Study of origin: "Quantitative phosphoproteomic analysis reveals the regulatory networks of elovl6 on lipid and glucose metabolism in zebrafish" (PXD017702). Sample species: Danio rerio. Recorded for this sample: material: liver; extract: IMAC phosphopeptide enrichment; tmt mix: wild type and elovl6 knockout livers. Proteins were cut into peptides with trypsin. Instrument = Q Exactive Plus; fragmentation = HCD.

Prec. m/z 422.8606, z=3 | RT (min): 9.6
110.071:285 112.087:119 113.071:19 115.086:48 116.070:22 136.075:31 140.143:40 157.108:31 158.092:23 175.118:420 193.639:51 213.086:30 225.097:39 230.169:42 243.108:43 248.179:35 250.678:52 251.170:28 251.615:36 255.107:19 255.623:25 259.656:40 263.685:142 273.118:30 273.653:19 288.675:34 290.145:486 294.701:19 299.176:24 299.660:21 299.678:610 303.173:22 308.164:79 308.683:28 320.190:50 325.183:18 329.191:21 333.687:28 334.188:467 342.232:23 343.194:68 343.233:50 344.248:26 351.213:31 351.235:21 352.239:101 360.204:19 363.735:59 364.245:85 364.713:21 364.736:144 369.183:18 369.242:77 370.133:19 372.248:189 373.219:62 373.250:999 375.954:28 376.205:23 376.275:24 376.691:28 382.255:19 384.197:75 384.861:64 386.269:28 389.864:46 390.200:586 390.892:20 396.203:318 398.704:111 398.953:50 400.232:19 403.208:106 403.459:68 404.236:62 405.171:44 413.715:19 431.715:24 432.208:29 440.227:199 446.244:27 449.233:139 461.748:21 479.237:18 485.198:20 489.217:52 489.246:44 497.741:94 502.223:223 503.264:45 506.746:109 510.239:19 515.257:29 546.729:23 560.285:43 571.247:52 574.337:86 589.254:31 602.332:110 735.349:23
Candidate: (tmt)-RPDS(ph)PDDR, 99%
PTMs: a TMT 6/10/11-plex tag on the N-terminus and phosphorylation on S4
Elemental formula: C45[13C]4H81N15[15N]O21P
Precursor mass error: -0.4 ppm
Intensity explained: 41%
Bonds covered: 6 of 7
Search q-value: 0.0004
Source protein: Zinc finger RNA-binding protein (zfr2, A0A8M2B8G8)
Protein positions: 654-661
Assigned peaks: 112.087 [immonium R-NH3]; 157.108 [y1-H2O]; 158.092 [y1-NH3]; 175.118 [y1]; 193.639 [b1++]; 230.169 [whole tag]; 251.615 [y4++]; 273.118 [y2-NH3]; 290.145 [y2]; 299.678 [b3++]; 334.188 [b4-H3PO4++]; 386.269 [b1]; 390.200 [p-H3PO4+++]; 405.171 [y3]; 440.227 [b6-H3PO4++]; 485.198 [y4-NH3]; 489.217 [b6++]; 497.741 [b7-H3PO4++]; 502.223 [y4]; 546.729 [b7++]; 571.247 [y5-H3PO4]